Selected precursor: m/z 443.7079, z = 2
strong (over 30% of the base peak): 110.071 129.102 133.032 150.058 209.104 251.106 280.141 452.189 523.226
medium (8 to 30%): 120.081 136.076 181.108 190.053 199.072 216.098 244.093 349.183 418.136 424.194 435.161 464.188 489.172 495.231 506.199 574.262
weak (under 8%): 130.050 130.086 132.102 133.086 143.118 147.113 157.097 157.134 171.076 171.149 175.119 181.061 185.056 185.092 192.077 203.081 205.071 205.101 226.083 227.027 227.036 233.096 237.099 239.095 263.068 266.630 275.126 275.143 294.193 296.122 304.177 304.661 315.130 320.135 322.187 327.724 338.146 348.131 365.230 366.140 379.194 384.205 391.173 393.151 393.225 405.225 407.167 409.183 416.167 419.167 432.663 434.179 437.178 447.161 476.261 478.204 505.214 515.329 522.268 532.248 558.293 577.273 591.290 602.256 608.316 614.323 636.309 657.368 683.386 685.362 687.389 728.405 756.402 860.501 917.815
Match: NEAHAITM, probability 0.99
Mods: none; Error: -0.2 ppm; Share of listed intensity explained: 50%; Backbone bonds with an ion: 6 of 7; Protein match: ATP-dependent DNA helicase Q1 (RECQL, P46063); Location: 581-588; Taxon: Homo sapiens
Fragment matches: 110.071 Imm-H | 150.058 y1 | 216.098 a2 | 226.083 b2-H2O | 233.096 y2-H2O | 244.093 b2 | 251.106 y2 | 280.141 int AHA | 315.130 b3 | 320.135 int EAH-H2O | 322.187 int HAI | 338.146 int EAH | 393.225 int AHAI | 409.183 int EAHA | 424.194 a4 | 434.179 b4-H2O | 435.161 b4-NH3 | 452.189 b4 | 495.231 a5 | 505.214 b5-H2O | 506.199 b5-NH3 | 523.226 b5 | 608.316 a6 | 636.309 b6

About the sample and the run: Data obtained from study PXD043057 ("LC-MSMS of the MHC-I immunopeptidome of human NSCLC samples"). The sample under study is from Homo sapiens. The sample: material: lung tumor tissue; clinical group: non-small cell lung carcinoma; extract: MHC class I immunoprecipitation (W6/32), eluted peptides. These are peptides measured without any protease digest. The mass spectrometer used for acquisition was orbitrap.